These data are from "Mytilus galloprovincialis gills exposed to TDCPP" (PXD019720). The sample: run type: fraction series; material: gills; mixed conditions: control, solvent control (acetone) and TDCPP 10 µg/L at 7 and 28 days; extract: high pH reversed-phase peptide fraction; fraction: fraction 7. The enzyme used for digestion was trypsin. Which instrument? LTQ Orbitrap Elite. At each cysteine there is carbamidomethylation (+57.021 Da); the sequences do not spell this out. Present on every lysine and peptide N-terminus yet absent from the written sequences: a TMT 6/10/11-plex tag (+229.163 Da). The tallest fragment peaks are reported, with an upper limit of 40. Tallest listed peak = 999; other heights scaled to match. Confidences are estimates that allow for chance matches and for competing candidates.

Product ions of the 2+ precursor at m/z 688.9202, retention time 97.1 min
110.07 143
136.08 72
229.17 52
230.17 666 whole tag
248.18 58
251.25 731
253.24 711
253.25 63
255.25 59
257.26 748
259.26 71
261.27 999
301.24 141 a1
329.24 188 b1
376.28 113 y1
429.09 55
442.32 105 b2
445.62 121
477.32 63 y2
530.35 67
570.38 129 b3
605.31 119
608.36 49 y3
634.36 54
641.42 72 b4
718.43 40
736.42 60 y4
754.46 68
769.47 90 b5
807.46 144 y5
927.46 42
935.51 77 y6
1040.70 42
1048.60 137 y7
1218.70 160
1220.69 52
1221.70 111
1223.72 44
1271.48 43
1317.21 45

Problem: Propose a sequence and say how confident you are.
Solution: VLQAQMTK
Match probability: 0.99